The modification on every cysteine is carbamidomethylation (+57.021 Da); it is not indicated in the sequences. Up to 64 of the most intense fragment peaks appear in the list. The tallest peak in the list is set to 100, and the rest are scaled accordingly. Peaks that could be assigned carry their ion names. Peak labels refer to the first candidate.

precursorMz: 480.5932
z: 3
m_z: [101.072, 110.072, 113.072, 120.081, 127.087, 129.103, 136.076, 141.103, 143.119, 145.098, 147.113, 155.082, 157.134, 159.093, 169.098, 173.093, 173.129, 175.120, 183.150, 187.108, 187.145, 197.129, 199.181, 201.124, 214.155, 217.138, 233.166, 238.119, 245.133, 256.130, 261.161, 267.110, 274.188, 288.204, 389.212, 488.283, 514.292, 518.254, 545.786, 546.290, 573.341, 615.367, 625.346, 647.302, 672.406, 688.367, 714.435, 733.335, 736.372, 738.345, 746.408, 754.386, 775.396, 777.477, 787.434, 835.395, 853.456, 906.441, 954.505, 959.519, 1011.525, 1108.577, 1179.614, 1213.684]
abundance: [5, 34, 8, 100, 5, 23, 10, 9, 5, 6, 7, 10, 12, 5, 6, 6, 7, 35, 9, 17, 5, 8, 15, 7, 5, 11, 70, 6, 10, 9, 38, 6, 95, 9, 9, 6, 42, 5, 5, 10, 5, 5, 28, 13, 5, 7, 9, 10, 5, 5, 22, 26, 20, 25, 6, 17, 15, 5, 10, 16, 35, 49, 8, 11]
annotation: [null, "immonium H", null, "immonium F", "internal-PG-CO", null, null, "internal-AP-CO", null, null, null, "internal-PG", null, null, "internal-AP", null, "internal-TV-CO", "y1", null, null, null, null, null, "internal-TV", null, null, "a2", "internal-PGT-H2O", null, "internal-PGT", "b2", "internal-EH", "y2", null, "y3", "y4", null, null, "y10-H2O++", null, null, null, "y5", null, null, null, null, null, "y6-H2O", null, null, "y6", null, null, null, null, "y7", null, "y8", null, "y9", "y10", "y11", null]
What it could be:
#1 FLAPGTVEHVDVR (near certain)
Modified residues: none | Monoisotopic mass: 1438.7569 Da | Mass error: +0.6 ppm | Intensity explained: 60% | Species: Streptomyces rimosus | Observed mass: 1438.758 Da | Stretches of unproven order: F1-L2

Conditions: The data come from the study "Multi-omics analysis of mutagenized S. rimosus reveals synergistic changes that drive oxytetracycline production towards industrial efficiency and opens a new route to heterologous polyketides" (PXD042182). Sample: Streptomyces rimosus subsp. rimosus. Recorded for this sample: material: cells. The enzyme used for digestion was trypsin. Source instrument: Q Exactive HF. These are deconvoluted peaks, so an ion of higher charge, the precursor included, can appear at its 1+ m/z.